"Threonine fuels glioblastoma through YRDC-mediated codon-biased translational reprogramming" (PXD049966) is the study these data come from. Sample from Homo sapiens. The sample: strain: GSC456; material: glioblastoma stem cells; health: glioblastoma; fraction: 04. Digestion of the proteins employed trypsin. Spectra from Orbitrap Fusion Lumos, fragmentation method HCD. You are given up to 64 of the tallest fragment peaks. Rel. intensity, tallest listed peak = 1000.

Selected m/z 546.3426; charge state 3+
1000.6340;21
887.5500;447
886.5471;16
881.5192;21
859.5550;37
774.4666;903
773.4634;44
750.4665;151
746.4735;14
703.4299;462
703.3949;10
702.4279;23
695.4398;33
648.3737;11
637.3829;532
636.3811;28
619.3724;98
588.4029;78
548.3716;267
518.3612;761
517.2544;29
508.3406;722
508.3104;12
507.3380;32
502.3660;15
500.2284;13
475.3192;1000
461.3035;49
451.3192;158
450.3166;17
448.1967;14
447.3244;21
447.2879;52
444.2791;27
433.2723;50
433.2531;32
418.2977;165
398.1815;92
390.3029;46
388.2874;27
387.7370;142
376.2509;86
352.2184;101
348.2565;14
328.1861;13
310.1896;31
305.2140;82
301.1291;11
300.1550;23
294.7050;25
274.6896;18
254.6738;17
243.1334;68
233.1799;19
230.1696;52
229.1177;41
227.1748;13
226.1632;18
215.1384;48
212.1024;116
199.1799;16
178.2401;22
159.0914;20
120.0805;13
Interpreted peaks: y1 = 451.3192, y1^2 = 226.1632, y2 = 508.3406, y2^2 = 254.6738, y3 = 637.3829, y4 = 750.4665, b1 = 376.2509, b2 = 475.3192, b3 = 588.4029, b4 = 703.4299, b5 = 774.4666, b6 = 887.5500, b7 = 1000.6340, y3-H2O = 619.3724, y3-H2O^2 = 310.1896, a1 = 348.2565, a2 = 447.3244, a5 = 746.4735, a6 = 859.5550, LL-CO internal = 199.1799, LE-CO internal = 215.1384, LL internal = 227.1748, LD internal = 229.1177, LE internal = 243.1334, LDA internal = 300.1550, VLD internal = 328.1861, tag ion = 305.2140
Peptide: (tmtpro)-AVLDALLEGK(tmtpro)
Chance of being right: 99%
PTMs: a TMTpro tag on the N-terminus and a TMTpro tag on K10; Calculated mass: 1636.0057 Da; Backbone bonds with an ion: 9 of 9; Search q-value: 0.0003; Precursor neutral mass: 1636.006 Da; Residues whose order the peaks leave open: none